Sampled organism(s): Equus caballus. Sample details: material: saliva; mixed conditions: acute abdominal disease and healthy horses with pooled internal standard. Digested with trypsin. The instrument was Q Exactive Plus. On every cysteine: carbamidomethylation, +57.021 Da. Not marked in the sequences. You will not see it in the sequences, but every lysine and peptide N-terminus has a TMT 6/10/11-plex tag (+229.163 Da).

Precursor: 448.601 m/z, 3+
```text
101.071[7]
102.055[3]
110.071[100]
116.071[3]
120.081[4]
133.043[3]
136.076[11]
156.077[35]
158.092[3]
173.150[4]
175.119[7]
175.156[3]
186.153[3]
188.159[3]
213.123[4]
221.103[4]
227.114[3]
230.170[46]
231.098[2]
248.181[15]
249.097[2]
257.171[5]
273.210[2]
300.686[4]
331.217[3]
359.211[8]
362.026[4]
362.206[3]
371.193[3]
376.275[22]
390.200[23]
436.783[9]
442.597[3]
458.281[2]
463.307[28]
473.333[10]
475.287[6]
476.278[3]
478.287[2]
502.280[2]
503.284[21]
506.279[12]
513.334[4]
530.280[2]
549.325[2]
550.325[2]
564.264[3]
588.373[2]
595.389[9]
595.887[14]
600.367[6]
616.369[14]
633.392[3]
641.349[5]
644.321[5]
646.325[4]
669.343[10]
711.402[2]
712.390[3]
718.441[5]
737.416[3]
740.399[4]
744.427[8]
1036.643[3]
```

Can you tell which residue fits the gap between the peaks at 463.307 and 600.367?
The two peaks differ by 137.060; this matches histidine (H), residue mass 137.059.

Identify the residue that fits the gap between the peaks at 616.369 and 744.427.
Delta = 128.058; match: glutamine (Q) (residue mass 128.059).

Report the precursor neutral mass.
Multiplying (m/z − 1.00728) by 3 gives a neutral mass of 1342.781 Da.

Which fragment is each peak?
101.071	imm(Q)
110.071	imm(H)
133.043	imm(C(cam))
230.170	whole tag
300.686	y3(2+)
362.206	a1
376.275	y1
390.200	b1
442.597	p-H2O(3+)
463.307	y2
475.287	a2
503.284	b2
588.373	a3
600.367	y3
616.369	b3
711.402	y4-NH3
744.427	b4

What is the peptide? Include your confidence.
  CLLQHSK (prob. 0.99)

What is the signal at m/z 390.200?
The peak at m/z 390.200 is the ion b1, which here means the first residue (C), charge 1+.

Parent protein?
Cysteine-rich secretory protein 3 (CRISP3, O19010), residues 79 to 85; the same sequence is also encoded elsewhere (other genes: 1).

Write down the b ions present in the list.
b1, b2, b3 and b4.

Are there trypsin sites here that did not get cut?
No, none.